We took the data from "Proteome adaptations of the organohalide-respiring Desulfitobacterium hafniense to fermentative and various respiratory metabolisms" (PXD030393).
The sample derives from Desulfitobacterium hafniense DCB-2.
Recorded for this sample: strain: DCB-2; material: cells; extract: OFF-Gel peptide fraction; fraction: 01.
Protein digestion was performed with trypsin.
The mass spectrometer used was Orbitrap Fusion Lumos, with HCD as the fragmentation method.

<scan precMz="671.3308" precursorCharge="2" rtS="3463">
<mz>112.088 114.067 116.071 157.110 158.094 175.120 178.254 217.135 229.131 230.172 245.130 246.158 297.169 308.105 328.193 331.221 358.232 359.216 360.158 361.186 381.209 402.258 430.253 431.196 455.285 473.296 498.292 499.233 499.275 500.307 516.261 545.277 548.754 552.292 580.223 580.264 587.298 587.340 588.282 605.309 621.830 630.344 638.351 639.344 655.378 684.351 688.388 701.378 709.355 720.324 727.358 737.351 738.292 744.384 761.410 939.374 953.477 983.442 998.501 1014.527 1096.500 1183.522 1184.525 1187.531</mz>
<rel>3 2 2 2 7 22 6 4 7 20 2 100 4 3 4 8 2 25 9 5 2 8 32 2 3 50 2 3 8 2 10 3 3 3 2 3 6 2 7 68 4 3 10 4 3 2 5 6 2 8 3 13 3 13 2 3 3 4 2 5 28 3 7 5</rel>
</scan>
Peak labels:
175.120	y1 +R
246.158	y2 +A
361.186	y3 +D
605.309	y5 +PF
761.410	y6 +R
381.209	y6^2
983.442	y8 +AC[Trioxidation]
359.216	b1 +[TMT6plex]-E
430.253	b2 +A
737.351	b4 +C[Trioxidation]R
1096.500	b7 +PFD
548.754	b7^2
157.110	y1-H2O
158.094	y1-NH3
229.131	y2-NH3
587.298	y5-H2O
588.282	y5-NH3
744.384	y6-NH3
720.324	b4-NH3
331.221	a1
402.258	a2
709.355	a4
217.135	PF-CO internal
245.130	PF internal
308.105	C[Trioxidation]R internal
360.158	PFD internal
431.196	PFDA internal
516.261	RPFD internal
112.088	imm(R-NH3)
230.172	tag ion
ID: [TMT6plex]-EAC[Trioxidation]RPFDAR (0.90)
PTMs: a TMT 6/10/11-plex tag on the N-terminus and trioxidation on C3
Elemental formula: C52[13C]4H89N16[15N]O19S
Monoisotopic mass: 1340.6346 Da
Precursor error: +9.3 ppm
Share of listed intensity explained: 71%
Backbone bonds with an ion: 7 of 8
Protein: 3-oxoacyl-[acyl-carrier-protein] synthase 2 (Dhaf_3814, B8FRS0)
Protein positions: 218-226
Observed mass: 1340.647 Da
Stretches of unproven order: P5-F6